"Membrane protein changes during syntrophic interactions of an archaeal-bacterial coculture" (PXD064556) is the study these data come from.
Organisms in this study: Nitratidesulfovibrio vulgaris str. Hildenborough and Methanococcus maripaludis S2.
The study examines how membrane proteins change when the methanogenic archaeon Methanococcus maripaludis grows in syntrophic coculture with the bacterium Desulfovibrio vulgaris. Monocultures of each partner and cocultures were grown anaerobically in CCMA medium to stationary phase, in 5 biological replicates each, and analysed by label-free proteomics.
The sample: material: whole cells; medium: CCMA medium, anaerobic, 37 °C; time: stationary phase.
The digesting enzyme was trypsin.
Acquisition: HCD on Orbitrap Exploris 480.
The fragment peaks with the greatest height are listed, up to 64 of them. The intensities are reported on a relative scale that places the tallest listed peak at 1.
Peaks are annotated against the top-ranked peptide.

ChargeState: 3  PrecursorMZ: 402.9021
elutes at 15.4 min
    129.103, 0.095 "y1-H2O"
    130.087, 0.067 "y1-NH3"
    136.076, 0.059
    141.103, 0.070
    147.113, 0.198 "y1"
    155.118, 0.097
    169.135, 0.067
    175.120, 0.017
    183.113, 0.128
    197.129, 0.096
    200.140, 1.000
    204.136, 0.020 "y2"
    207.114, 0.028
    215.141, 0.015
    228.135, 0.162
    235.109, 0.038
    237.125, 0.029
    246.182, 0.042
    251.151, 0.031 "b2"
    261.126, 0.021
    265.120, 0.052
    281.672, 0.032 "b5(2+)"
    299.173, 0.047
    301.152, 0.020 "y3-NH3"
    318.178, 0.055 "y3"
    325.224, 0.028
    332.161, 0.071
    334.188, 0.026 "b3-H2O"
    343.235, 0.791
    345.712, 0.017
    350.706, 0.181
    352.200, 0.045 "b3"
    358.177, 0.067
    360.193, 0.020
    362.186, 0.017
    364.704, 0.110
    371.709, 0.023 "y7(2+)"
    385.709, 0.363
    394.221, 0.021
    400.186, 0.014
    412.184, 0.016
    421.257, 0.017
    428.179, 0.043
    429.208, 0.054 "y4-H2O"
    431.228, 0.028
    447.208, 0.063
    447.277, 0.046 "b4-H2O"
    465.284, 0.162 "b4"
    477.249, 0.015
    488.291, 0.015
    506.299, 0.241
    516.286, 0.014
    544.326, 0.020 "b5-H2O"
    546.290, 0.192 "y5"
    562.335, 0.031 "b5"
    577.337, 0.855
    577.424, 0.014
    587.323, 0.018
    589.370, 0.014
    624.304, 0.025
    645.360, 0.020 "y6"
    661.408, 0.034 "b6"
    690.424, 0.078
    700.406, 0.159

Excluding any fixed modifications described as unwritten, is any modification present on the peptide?
No, nothing to report.

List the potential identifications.
LHTLPVVENGK (confidence 0.99)
Looks chimeric with: NIAYPVK (2+, m/z 402.74): 228.135 is b2 | 246.182 is y2 | 299.173 is b3 | 343.235 is y3 | 506.299 is y4 | 577.337 is y5 | 690.424 is y6